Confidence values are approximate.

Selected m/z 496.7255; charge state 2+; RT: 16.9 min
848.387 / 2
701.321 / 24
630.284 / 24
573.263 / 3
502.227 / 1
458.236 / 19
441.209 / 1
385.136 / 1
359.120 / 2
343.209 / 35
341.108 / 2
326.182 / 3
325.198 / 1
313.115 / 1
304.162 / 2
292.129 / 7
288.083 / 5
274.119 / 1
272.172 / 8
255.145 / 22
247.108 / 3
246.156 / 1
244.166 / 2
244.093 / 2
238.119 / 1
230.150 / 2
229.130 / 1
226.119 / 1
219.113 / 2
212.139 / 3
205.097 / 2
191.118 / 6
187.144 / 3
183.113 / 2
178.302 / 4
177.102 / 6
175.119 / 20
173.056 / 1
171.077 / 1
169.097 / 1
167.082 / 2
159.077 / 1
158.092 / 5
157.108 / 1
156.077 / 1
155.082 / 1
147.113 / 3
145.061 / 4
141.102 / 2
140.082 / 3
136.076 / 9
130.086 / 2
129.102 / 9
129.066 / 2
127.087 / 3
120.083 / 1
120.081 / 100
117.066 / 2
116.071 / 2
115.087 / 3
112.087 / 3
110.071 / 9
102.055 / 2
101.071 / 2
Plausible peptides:
1. SGFAGDDAPR, 99%
PTMs: none
Formula: C41H61N13O16
Error: +0.5 ppm
Share of listed intensity explained: 79%
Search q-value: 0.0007
Ion assignments: 175.119: y1 | 272.172: y2 | 343.209: y3 | 458.236: y4 | 573.263: y5 | 630.284: y6 | 701.321: y7 | 848.387: y8 | 145.061: b2 | 292.129: b3 | 157.108: y1-H2O | 158.092: y1-NH3 | 255.145: y2-NH3 | 325.198: y3-H2O | 326.182: y3-NH3 | 441.209: y4-NH3 | 274.119: b3-H2O | 117.066: a2 | 101.071: internal AG-CO | 129.066: internal AG | 141.102: internal AP-CO | 169.097: internal AP | 173.056: internal GD | 177.102: internal GF-CO | 191.118: internal FA-CO | 205.097: internal GF | 219.113: internal FA | 244.093: internal AGD | 288.083: internal GDD | 359.120: internal AGDD | 112.087: imm. R-NH3 | 120.081: imm. F

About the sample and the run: Taxon: Scylla paramamosain. Label-free proteomics of mud crab gills to study responses to low (5 ppt) and high (33 ppt) salinity compared with 25 ppt control, after 6 hours and 10 days of exposure. Three individuals per group were sampled. The digesting enzyme was trypsin. Acquired on Orbitrap Fusion Lumos with HCD.